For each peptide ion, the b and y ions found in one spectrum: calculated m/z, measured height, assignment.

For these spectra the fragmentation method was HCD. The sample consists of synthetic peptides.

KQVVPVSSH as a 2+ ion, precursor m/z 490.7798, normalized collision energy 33
- 156.08; 0.670 y1
- 243.11; 0.190 y2
- 257.16; 0.050 b2
- 263.63; 0.050 y5(2+)
- 276.68; 0.030 b5(2+)
- 330.14; 0.290 y3
- 356.23; 0.090 b3
- 426.73; 0.040 y8(2+)
- 429.21; 0.040 y4
- 455.30; 0.120 b4
- 526.26; 1.000 y5
- 625.33; 0.280 y6
- 724.40; 0.150 y7
- 825.48; 0.050 b8
- 852.46; 0.040 y8

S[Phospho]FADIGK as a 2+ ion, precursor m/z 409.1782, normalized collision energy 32
- 147.11; 0.260 y1
- 204.13; 0.700 y2
- 315.07; 0.010 b2
- 317.22; 0.540 y3
- 432.25; 0.370 y4
- 503.28; 1.000 y5
- 650.35; 0.190 y6

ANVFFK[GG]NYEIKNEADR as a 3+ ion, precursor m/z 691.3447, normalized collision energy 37
- 175.12; 0.480 y1
- 186.09; 1.000 b2
- 285.16; 0.180 b3
- 290.15; 0.030 y2
- 361.18; 0.180 y3
- 423.23; 0.050 y7(2+)
- 490.23; 0.130 y4
- 604.27; 0.440 y5
- 626.30; 0.060 y10(2+)
- 732.36; 0.490 y6
- 747.37; 0.140 y11(2+)
- 820.90; 0.110 y12(2+)
- 821.43; 0.080 b6
- 845.45; 0.340 y7
- 894.44; 0.060 y13(2+)
- 974.49; 0.280 y8
- 1137.55; 0.260 y9
- 1251.60; 0.410 y10
- 1493.73; 0.040 y11

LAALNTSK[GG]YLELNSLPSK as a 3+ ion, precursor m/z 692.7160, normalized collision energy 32
- 147.11; 0.140 y1
- 185.13; 0.550 b2
- 234.14; 0.100 y2
- 256.17; 0.370 b3
- 331.20; 1.000 y3
- 369.25; 0.030 b4
- 444.28; 0.090 y4
- 531.31; 0.110 y5
- 584.34; 0.030 b6
- 645.36; 0.250 y6
- 671.37; 0.050 b7
- 703.39; 0.070 y11(2+)
- 758.44; 0.260 y7
- 797.43; 0.060 y13(2+)
- 887.48; 0.330 y8
- 910.99; 0.030 y15(2+)
- 913.51; 0.040 b8
- 946.51; 0.030 y16(2+)
- 1000.57; 0.210 y9
- 1076.57; 0.060 b9
- 1163.63; 0.220 y10
- 1405.77; 0.020 y11
- 1492.80; 0.040 y12

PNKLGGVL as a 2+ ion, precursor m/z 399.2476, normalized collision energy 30
- 132.10; 1.000 y1
- 212.10; 0.200 b2
- 231.17; 0.120 y2
- 284.17; 0.030 b6(2+)
- 333.70; 0.290 b7(2+)
- 340.20; 0.200 b3
- 345.21; 0.040 y4
- 453.28; 0.120 b4
- 458.30; 0.070 y5
- 510.30; 0.050 b5
- 567.32; 0.220 b6
- 586.39; 0.260 y6
- 666.39; 0.570 b7
- 700.44; 0.840 y7

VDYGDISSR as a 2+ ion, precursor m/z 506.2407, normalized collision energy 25
- 175.12; 0.020 y1
- 215.10; 0.500 b2
- 262.15; 0.040 y2
- 349.18; 0.200 y3
- 378.17; 0.050 b3
- 399.19; 0.340 y7(2+)
- 435.19; 0.020 b4
- 456.71; 0.010 y8(2+)
- 462.27; 0.190 y4
- 550.21; 0.030 b5
- 577.29; 0.190 y5
- 634.32; 0.650 y6
- 663.30; 0.010 b6
- 750.33; 0.020 b7
- 797.38; 1.000 y7
- 912.41; 0.510 y8

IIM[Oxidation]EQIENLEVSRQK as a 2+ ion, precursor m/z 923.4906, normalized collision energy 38
- 147.11; 0.100 y1
- 227.18; 0.560 b2
- 374.21; 0.490 b3
- 431.27; 0.090 y3
- 518.30; 0.400 y4
- 617.37; 0.420 y5
- 631.31; 0.100 b5
- 746.42; 0.520 y6
- 859.50; 0.300 y7
- 973.54; 0.650 y8
- 1102.59; 1.000 y9
- 1215.67; 0.690 y10
- 1343.73; 0.240 y11
- 1472.77; 0.090 y12

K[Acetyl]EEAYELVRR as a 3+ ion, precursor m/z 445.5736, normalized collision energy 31
- 175.12; 0.150 y1
- 272.19; 0.100 y4(2+)
- 300.16; 0.070 b2
- 331.22; 0.020 y2
- 336.71; 0.020 y5(2+)
- 418.24; 0.090 y6(2+)
- 429.20; 0.040 b3
- 430.29; 0.020 y3
- 453.76; 0.330 y7(2+)
- 500.24; 0.010 b4
- 518.28; 0.990 y8(2+)
- 543.37; 0.030 y4
- 582.80; 1.000 y9(2+)
- 672.42; 0.030 y5
- 835.48; 0.010 y6

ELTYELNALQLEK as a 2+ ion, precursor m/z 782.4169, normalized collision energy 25
- 147.11; 0.180 y1
- 243.13; 0.380 b2
- 276.16; 0.180 y2
- 344.18; 0.290 b3
- 389.24; 0.310 y3
- 507.24; 0.110 b4
- 517.30; 0.370 y4
- 529.30; 0.020 y9(2+)
- 610.83; 0.110 y10(2+)
- 630.38; 0.310 y5
- 636.29; 0.170 b5
- 661.35; 0.210 y11(2+)
- 701.42; 0.330 y6
- 717.90; 0.020 y12(2+)
- 749.37; 0.080 b6
- 815.46; 0.900 y7
- 863.41; 0.030 b7
- 928.55; 1.000 y8
- 934.45; 0.080 b8
- 1047.54; 0.050 b9
- 1057.59; 0.890 y9
- 1175.59; 0.050 b10
- 1220.65; 0.580 y10
- 1288.68; 0.030 b11
- 1321.70; 0.440 y11
- 1417.72; 0.020 b12

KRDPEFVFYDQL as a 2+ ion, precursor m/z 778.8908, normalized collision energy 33
- 132.10; 0.153 y1
- 260.16; 0.459 y2
- 285.20; 0.200 b2
- 375.19; 0.224 y3
- 387.20; 0.318 b6(2+)
- 400.23; 1.000 b3
- 436.73; 0.494 b7(2+)
- 497.28; 0.012 b4
- 510.27; 0.376 b8(2+)
- 538.25; 0.071 y4
- 591.80; 0.129 b9(2+)
- 626.33; 0.400 b5
- 649.31; 0.541 b10(2+)
- 685.32; 0.047 y5
- 713.34; 0.106 b11(2+)
- 773.39; 0.612 b6
- 872.46; 0.929 b7
- 1019.53; 0.694 b8
- 1182.59; 0.224 b9
- 1297.62; 0.376 b10

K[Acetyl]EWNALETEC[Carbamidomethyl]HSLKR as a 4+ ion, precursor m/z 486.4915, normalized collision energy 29
- 175.12; 0.150 y1
- 300.16; 0.190 b2
- 300.64; 0.040 b4(2+)
- 303.21; 0.050 y2
- 320.70; 0.060 y5(2+)
- 336.16; 0.040 b5(2+)
- 344.17; 0.040 y8(3+)
- 400.71; 0.190 y6(2+)
- 416.30; 0.010 y3
- 424.88; 0.040 y10(3+)
- 465.23; 0.090 y7(2+)
- 503.33; 0.130 y4
- 515.76; 0.630 y8(2+)
- 572.27; 0.200 b9(2+)
- 580.28; 1.000 y9(2+)
- 600.28; 0.340 b4
- 636.82; 0.290 y10(2+)
- 640.39; 0.120 y5
- 671.31; 0.690 b5
- 784.40; 0.020 b6
- 800.42; 0.100 y6
- 929.46; 0.050 y7
- 1030.51; 0.020 y8